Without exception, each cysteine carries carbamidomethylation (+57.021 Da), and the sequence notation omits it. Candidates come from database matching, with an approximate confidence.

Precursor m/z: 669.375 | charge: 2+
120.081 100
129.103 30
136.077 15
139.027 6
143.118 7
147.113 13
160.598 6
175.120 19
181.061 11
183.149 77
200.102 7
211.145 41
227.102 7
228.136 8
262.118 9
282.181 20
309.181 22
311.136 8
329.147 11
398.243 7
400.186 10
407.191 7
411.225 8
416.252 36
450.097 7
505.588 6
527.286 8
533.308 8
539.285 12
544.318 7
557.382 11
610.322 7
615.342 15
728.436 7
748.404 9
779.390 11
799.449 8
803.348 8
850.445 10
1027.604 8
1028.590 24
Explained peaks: 147.113: y1 +K, 416.252: y4 +PTA, 615.342: y6 +AQ, 728.436: y7 +L, 211.145: b2 +(+26)-AL, 282.181: b3 +A, 411.225: b4 +E, 539.285: b5 +Q, 610.322: b6 +A, 129.103: y1-H2O, 398.243: y4-H2O, 527.286: y5-NH3, 183.149: a2, 311.136: internal AEQ-H2O, 329.147: internal AEQ, 400.186: internal AEQA
Peptide call: (+26)-ALAEQALAQPTAK
Match probability: 90%
Modified residues: an acetaldehyde adduct on the N-terminus
Protein: Phosphoenolpyruvate-protein phosphotransferase (ptsI, B4EZR7)
Location: 547-559
Taxon: Proteus mirabilis
Observed mass: 1336.735 Da
Stretches of unproven order: A1-L2, A8-Q9, P10-A12

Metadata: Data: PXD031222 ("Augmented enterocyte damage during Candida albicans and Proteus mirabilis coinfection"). The study's record names Candida albicans and Proteus mirabilis HI4320. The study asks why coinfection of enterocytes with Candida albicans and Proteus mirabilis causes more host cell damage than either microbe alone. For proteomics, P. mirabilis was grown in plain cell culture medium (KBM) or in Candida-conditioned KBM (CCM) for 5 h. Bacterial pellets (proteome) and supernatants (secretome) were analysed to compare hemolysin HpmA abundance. Proteins were digested with trypsin. Acquired on Q Exactive HF.